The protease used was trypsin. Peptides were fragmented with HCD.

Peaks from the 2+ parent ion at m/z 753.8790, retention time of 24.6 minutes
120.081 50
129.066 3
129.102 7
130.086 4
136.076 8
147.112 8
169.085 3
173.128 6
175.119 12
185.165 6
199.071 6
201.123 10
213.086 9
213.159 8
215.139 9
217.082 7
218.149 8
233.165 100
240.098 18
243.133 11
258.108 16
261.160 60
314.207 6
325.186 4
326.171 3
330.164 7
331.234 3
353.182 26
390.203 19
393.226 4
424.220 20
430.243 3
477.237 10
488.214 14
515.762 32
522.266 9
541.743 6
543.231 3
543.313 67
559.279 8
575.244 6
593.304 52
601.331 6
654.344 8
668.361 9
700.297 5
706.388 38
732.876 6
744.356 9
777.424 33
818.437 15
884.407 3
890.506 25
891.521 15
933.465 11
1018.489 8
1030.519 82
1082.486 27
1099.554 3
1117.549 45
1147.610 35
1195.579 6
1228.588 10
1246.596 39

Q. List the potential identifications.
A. FLESPDFQPN[Deamidated]IAK [99%]

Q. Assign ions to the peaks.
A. 120.08: imm(F), 129.10: y1-H2O, 130.09: y1-NH3, 147.11: y1, 199.07: internal ES-H2O, 201.12: y2-NH3, 213.09: internal PD, 215.14: internal LE-CO, 217.08: internal ES, 218.15: y2, 233.17: a2, 243.13: internal LE, 261.16: b2, 314.21: y3-NH3, 326.17: internal PN[Deamidated]I, 330.16: internal LES, 331.23: y3, 390.20: b3, 477.24: b4, 488.21: internal PDFQ, 515.76: y9^2+, 543.31: y5, 559.28: y10^2+, 654.34: y6-NH3, 700.30: internal PDFQPN[Deamidated], 818.44: y7, 933.47: y8, 1030.52: y9, 1117.55: y10, 1228.59: y11-H2O, 1246.60: y11

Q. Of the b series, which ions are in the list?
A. b2, b3 and b4.

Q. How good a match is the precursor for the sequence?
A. The calculated value is m/z 753.8774, and the resulting error is +2.1 ppm.